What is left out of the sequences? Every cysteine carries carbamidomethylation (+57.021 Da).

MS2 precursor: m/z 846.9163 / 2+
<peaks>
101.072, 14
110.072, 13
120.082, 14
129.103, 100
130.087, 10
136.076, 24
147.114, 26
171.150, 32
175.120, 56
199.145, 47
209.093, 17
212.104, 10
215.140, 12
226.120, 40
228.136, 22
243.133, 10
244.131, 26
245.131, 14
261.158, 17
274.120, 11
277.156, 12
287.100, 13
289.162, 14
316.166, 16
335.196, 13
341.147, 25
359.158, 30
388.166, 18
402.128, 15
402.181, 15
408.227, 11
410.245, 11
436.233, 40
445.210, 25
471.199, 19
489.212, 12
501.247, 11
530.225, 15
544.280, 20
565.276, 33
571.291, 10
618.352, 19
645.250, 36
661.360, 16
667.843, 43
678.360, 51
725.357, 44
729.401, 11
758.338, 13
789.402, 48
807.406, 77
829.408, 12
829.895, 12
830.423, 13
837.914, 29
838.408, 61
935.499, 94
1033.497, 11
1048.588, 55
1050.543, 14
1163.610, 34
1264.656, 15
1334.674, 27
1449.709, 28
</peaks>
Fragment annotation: y(1) at 175.120, y(2) at 289.162, y(3) at 436.233, y(4) at 565.276, y(5) at 678.360, y(6) at 807.406, y(7) at 935.499, y(8) at 1048.588, y(9) at 1163.610, y(11) at 1334.674, y(11)^2 at 667.843, y(12) at 1449.709, y(12)^2 at 725.357, y(13)^2 at 789.402, b(2) at 244.131, b(3) at 359.158, b(5) at 530.225, b(6) at 645.250, b(7) at 758.338, b(2)-H2O at 226.120, b(3)-H2O at 341.147, precursor-H2O^2 at 837.914, precursor-NH3^2 at 838.408, internal EL-CO at 215.140, internal EL at 243.133, internal DGN at 287.100, internal DGND at 402.128, immonium F at 120.082
Top candidate: DKDGNDIKELEFNR
Certainty: 99%
Molecular formula: C71H113N21O27 | Share of listed intensity explained: 59% | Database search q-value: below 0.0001 | Species: Candida albicans | Neutral mass: 1691.818 Da | Residues the ladder does not order: G4-N5

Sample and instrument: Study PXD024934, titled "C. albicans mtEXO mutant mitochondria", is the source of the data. The sample is from Candida albicans. Experimental condition: material: isolated mitochondria; extract: FASP trypsin digest. Enzyme: trypsin. MS/MS on LTQ Orbitrap Elite, fragmentation by HCD.